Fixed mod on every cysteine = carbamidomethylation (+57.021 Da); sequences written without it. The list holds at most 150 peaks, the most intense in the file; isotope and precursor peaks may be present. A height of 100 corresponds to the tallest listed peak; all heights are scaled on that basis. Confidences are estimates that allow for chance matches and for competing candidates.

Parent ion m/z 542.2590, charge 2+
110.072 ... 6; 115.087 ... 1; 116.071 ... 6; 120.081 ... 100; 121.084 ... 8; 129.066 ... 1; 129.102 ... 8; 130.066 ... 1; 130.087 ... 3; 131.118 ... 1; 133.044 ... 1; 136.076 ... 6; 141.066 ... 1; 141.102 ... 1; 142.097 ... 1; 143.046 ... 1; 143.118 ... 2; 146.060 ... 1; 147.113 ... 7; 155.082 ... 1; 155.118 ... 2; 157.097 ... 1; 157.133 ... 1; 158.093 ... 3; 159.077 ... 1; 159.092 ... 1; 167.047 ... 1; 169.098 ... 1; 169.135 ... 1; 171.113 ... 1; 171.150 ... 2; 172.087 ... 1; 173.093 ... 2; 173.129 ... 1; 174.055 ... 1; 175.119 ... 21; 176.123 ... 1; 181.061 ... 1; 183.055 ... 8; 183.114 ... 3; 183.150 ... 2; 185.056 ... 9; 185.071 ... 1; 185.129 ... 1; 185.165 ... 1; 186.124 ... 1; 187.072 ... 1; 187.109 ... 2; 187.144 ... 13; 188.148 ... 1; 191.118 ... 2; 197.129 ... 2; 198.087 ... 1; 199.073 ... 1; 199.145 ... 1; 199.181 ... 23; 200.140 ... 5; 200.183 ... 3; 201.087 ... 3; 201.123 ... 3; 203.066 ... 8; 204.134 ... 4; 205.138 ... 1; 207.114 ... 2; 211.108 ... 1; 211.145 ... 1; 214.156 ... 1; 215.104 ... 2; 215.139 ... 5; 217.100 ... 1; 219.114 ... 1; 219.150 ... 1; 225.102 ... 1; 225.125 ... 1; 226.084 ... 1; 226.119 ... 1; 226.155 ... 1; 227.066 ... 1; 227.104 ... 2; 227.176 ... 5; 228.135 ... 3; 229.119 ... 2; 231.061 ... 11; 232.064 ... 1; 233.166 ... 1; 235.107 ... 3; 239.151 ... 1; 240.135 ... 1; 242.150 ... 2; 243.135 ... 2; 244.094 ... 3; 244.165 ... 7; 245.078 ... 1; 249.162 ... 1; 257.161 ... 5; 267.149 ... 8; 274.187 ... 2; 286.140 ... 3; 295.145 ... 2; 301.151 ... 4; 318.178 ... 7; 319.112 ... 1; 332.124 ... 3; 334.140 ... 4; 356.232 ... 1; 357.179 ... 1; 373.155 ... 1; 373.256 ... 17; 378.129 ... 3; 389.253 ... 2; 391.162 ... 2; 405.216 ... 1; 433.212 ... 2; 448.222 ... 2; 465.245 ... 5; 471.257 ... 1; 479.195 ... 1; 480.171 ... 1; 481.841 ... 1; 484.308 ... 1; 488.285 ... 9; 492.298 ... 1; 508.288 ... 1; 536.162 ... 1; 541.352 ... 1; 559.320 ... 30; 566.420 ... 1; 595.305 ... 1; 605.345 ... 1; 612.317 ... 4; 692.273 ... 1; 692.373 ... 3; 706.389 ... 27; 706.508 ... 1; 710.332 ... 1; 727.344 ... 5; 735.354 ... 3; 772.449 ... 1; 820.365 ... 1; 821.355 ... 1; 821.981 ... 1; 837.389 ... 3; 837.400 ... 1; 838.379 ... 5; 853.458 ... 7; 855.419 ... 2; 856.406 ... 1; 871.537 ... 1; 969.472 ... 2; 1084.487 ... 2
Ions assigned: 120.081: imm. F, 121.084: imm. F isotope, 158.093: y1-17, 159.077: int(AD-28), 171.150: int(VV-28), 175.119: y1, 176.123: y1 isotope, 187.072: int(AD), 187.109: int(DV-28), 191.118: int(FA-28), 199.145: int(VV), 203.066: a2, 215.104: int(DV), 219.114: int(FA), 231.061: b2, 232.064: b2 isotope, 257.161: y2-17, 267.149: int(FF-28), 274.187: y2, 286.140: int(ADV), 295.145: int(FF), 334.140: int(FAD), 356.232: y3-17, 373.256: y3, 378.129: b3, 433.212: int(FADV), 471.257: y4-17, 488.285: y4, 559.320: y5, 706.389: y6, 853.458: y7
Rank 1: DDFFADVVR
Probability correct: 99%
Modified residues: none; Molecular formula: C49H70N12O16; Precursor mass error: +0.2 ppm; Share of listed intensity explained: 52%; Bond coverage: 7 of 8; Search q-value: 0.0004; Neutral mass: 1082.503 Da; Order not fixed by the main ion series: none

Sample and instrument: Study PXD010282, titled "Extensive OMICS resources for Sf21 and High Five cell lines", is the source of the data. Species listed for the study: Spodoptera frugiperda and Trichoplusia ni. Recorded for this sample: strain: Sf21; material: cells; extract: tryptic peptides, high pH reversed-phase prefractionated; method: MaxQuant Andromeda peak list, HCD FTMS. Peptides were generated by digestion with trypsin. Fragments with a clear isotope pattern were recalculated as singly charged ions.